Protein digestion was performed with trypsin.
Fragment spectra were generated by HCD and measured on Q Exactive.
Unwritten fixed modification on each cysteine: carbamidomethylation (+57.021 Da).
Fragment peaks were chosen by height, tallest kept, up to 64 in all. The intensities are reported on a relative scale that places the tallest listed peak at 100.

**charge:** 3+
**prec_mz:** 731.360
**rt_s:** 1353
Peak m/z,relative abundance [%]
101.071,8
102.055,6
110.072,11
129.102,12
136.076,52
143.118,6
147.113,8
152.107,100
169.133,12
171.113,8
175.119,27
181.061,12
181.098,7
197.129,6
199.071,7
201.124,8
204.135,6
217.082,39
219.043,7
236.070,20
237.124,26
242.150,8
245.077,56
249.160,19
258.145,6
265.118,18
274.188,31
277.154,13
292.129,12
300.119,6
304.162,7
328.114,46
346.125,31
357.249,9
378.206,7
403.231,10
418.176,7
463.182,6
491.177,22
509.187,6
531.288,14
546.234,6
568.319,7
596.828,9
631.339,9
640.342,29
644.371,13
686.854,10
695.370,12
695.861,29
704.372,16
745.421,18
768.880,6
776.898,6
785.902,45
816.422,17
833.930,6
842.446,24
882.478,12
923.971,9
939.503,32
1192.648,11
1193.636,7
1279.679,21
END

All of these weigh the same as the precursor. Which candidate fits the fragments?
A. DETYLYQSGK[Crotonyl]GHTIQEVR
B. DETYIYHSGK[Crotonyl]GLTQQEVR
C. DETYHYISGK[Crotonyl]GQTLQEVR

Which one? A, DETYLYQSGK[Crotonyl]GHTIQEVR. The counts of b and y ions that match are 20 for A, 11 for B and 11 for C.

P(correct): 0.99
Annotated peaks: 245.077 b2, 136.076 Imm-Y, 328.114 b3-18, 785.902 y13(2+), 217.082 a2, 939.503 y8, 274.188 y2, 346.125 b3, 695.861 y12-17(2+), 640.342 y11(2+), 175.119 y1, 237.124 int. TY-28, 842.446 y14(2+), 491.177 b4-18, 1279.679 y11, 249.160 int. YL-28, 745.421 y6, 265.118 int. TY, 704.372 y12(2+), 531.288 y4, 644.371 y5, 277.154 int. YL, 882.478 y7, 695.370 y12-18(2+), 292.129 int. YQ, 1192.648 y10, 110.072 Imm-H, 403.231 y3, 596.828 y10(2+), 923.971 y15(2+), 631.339 y11-18(2+), 101.071 Imm-Q, 242.150 int. IQ, 568.319 y9(2+), 378.206 int. TYL, 833.930 y14-17(2+), 102.055 Imm-E, 776.898 y13-18(2+), 509.187 b4